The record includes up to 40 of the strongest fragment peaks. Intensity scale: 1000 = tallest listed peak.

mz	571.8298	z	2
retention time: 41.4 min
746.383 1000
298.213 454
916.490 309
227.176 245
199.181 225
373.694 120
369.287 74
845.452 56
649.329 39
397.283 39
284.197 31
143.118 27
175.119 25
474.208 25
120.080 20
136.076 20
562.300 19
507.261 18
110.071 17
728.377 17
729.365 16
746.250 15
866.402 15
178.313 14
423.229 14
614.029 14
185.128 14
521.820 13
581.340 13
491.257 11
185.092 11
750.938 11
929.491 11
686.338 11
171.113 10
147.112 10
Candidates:
- IIAVPSASSAAR	firm, 99%
PTMs: none
Formula: C49H87N15O16
Theoretical neutral mass: 1141.6455 Da
Intensity explained: 92%
Bond coverage: 7 of 11
Measured neutral mass: 1141.645 Da
Residues the ladder does not order: S8-A11
Matched peaks:
  143.12 internal AV-CO
  171.11 internal AV
  175.12 y1
  185.09 internal PS
  185.13 internal IA
  199.18 a2
  227.18 b2
  284.20 internal IAV
  298.21 b3
  369.29 a4
  373.69 y8²⁺
  397.28 b4
  423.23 y9²⁺
  491.26 y5
  562.30 y6
  649.33 y7
  728.38 y8-H2O
  746.38 y8
  845.45 y9
  916.49 y10

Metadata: The study's record names Yarrowia lipolytica and Rhodotorula toruloides. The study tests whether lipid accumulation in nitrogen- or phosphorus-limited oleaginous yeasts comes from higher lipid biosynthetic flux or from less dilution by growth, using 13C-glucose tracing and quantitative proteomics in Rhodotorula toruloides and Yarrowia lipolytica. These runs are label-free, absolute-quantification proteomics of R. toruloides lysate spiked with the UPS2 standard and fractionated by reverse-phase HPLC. Enzyme: trypsin. Fragmentation was done with HCD.